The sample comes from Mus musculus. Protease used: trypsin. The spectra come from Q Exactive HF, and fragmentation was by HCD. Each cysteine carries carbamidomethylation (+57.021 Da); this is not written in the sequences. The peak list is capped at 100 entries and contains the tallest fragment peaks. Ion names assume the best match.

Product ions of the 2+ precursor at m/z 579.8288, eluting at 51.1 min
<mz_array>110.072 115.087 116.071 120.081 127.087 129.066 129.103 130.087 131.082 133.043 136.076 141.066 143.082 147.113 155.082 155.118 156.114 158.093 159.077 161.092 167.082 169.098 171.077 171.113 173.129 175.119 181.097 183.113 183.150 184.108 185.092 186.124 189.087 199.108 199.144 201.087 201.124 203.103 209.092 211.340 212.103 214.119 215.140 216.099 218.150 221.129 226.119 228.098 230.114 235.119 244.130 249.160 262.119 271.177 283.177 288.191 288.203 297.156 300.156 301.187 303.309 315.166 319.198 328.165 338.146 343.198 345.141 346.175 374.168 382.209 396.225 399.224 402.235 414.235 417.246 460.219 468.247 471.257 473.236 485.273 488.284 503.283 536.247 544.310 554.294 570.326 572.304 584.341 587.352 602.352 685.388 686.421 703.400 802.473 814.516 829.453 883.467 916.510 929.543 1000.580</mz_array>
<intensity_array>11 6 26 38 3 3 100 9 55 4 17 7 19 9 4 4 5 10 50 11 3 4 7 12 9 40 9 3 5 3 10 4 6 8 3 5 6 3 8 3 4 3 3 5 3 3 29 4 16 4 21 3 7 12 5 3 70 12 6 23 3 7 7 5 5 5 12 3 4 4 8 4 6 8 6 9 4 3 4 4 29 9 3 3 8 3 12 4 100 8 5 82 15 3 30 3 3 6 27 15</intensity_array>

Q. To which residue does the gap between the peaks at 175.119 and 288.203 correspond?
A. A difference of 113.084 is observed; it matches leucine or isoleucine (L/I), residue mass 113.084.

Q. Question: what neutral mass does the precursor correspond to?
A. 1157.643 Da = 2 × (m/z − 1.00728).

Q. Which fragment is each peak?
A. y1 175.119; y2 288.203; y3 417.246; y4 488.284; y5 587.352; y6 686.421; y7 814.516; y8 929.543; y9 1000.580; b2 159.077; b3 230.114; b4 345.141; b5 473.236; b6 572.304; y1-NH3 158.093; y2-NH3 271.177; y4-NH3 471.257; y5-NH3 570.326; b2-H2O 141.066; b3-H2O 212.103; b6-H2O 554.294; a2 131.082; a6 544.310; internal AA-CO 115.087; internal AA 143.082; internal VA 171.113; internal VV 199.144; internal AE 201.087; internal DK 244.130; internal VAE 300.156; internal ADK 315.166; internal DKV 343.198; internal VVAE 399.224; internal ADKV 414.235

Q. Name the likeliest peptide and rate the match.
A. SAADKVVAEIR (very high, 99%)

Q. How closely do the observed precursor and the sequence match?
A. From the calculated m/z, 579.8275, an error of +2.3 ppm follows.

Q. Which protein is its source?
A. Peroxisomal multifunctional enzyme type 2 (Hsd17b4, P51660), residues 53 to 63.